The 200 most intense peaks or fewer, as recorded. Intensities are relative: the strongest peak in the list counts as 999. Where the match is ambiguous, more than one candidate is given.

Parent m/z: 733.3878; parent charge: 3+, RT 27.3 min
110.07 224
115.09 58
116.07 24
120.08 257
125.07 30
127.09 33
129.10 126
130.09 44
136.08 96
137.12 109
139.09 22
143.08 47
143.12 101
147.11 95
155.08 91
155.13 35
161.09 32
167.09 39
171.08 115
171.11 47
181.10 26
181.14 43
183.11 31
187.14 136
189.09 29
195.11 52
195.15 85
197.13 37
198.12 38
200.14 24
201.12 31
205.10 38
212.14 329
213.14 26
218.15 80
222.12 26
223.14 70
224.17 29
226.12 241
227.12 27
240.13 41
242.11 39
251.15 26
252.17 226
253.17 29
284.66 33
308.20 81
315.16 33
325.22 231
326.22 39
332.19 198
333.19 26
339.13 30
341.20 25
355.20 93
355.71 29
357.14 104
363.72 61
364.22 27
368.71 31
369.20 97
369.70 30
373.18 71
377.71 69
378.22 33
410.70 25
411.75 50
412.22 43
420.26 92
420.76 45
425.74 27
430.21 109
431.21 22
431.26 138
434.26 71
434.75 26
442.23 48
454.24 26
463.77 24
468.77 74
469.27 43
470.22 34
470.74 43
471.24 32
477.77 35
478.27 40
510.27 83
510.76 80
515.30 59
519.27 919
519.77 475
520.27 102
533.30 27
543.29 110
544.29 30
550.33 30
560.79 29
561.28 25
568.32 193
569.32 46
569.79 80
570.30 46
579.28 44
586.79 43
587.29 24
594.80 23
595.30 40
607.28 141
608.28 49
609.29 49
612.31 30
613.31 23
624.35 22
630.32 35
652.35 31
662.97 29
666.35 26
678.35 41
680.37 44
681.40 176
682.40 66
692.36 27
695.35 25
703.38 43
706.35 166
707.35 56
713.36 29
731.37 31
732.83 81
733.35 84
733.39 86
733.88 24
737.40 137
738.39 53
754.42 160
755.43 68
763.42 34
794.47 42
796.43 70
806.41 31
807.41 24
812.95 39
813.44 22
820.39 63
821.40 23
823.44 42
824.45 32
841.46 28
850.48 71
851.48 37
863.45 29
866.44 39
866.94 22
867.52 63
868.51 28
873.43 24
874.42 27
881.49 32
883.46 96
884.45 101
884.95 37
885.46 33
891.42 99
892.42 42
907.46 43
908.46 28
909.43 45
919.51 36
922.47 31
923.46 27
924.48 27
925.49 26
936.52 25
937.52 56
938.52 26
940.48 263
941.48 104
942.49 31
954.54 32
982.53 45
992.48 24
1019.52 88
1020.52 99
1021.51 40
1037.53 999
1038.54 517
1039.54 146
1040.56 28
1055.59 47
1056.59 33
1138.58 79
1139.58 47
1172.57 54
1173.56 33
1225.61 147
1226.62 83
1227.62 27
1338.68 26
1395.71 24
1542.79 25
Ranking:
#1 (ac)-M(ox)KLPQFGISTPGSDLHVNAK 90%
Molecular formula: C97H156N26O30S
Theoretical neutral mass: 2197.1201 Da
Precursor error: +9.7 ppm
Matched intensity: 55%
Bonds covered: 14 of 19
Protein match: Neuroblast differentiation-associated protein AHNAK (AHNAK, Q09666)
Taxon: Homo sapiens
Order not shown by the fragments: M1-Q5, G7-I8
Matched peaks: [(110.07, "immonium H"), (120.08, "immonium F"), (127.09, "PG-CO internal"), (129.10, "y1-H2O"), (130.09, "y1-NH3"), (143.12, "GI-CO internal"), (147.11, "y1"), (155.08, "PG internal"), (161.09, "ST-CO internal"), (171.08, "ST-H2O internal"), (171.11, "GI internal"), (189.09, "ST internal"), (198.12, "PQ-CO internal"), (200.14, "y2-H2O"), (201.12, "y2-NH3"), (205.10, "FG internal"), (218.15, "y2"), (226.12, "PQ internal"), (227.12, "PQ internal+i"), (242.11, "PGS internal"), (251.15, "LH internal"), (284.66, "y5(2+)"), (315.16, "y3-NH3"), (332.19, "y3"), (333.19, "y3+i"), (341.20, "y6(2+)"), (357.14, "PGSD internal"), (373.18, "PQF internal"), (430.21, "PQFG internal"), (431.21, "PQFG internal+i"), (431.26, "y4"), (442.23, "y8(2+)"), (470.22, "PGSDL internal"), (470.74, "y9(2+)"), (471.24, "y9(2+)+i"), (510.27, "b4-H2O"), (519.27, "y10(2+)"), (519.77, "y10(2+)+i"), (520.27, "y10(2+)+2i"), (543.29, "PQFGI internal"), (544.29, "PQFGI internal+i"), (560.79, "y11-H2O(2+)"), (561.28, "y11-NH3(2+)"), (568.32, "y5"), (569.32, "y5+i"), (569.79, "y11(2+)"), (570.30, "y11(2+)+i"), (607.28, "PGSDLH internal"), (608.28, "PGSDLH internal+i"), (630.32, "PQFGIS internal"), (681.40, "y6"), (682.40, "y6+i"), (796.43, "y7"), (883.46, "y8"), (922.47, "y9-H2O"), (940.48, "y9"), (941.48, "y9+i"), (942.49, "y9+2i"), (1019.52, "y10-H2O"), (1020.52, "y10-H2O+i"), (1037.53, "y10"), (1038.54, "y10+i"), (1039.54, "y10+2i"), (1138.58, "y11"), (1139.58, "y11+i"), (1225.61, "y12"), (1226.62, "y12+i"), (1227.62, "y12+2i"), (1395.71, "y14"), (1542.79, "y15")]

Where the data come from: The sample was obtained from Homo sapiens. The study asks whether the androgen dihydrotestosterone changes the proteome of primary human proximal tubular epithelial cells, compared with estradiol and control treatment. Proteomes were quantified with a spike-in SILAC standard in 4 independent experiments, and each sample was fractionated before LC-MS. Recorded for this sample: material: primary proximal tubular epithelial cells; method: SILAC spike-in (heavy reference), Q Exactive. Fragment ions were generated by HCD.